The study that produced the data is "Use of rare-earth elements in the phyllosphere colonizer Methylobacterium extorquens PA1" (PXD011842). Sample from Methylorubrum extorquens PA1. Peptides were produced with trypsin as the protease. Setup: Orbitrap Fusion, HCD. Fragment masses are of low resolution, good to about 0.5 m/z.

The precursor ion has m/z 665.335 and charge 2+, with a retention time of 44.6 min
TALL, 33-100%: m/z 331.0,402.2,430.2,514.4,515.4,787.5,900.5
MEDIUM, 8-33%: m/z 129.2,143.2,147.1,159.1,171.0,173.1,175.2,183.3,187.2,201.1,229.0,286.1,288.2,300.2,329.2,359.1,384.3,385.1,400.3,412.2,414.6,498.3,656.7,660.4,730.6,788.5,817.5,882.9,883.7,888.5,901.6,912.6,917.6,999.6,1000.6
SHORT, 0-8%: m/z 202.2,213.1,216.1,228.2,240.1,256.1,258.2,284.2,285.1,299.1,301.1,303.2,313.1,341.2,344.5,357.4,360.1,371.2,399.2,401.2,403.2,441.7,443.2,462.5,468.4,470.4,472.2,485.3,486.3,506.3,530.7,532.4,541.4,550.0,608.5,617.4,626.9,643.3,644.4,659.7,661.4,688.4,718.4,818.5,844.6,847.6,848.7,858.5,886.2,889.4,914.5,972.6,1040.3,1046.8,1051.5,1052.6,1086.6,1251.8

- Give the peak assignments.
  * 175.2 = y1
* 288.2 = y2
* 514.4 = y4
* 787.5 = y7
* 900.5 = y8
* 999.6 = y9
* 129.2 = b2
* 216.1 = b3
* 331.0 = b4
* 430.2 = b5
* 399.2 = y3-H2O
* 400.3 = y3-NH3
* 313.1 = b4-H2O
* 412.2 = b5-H2O
* 303.2 = a4
* 402.2 = a5
* 656.7 = p-H2O^2
* 401.2 = y3-NH3 iso1
* 515.4 = y4 iso1
* 788.5 = y7 iso1
* 901.6 = y8 iso1

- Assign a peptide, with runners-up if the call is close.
  AGSDVIGTDPEIR
How sure: confident, 99%

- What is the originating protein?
  peptide-methionine (R)-S-oxide reductase (Mchl_0833, B7L0M8), residues 2 to 14.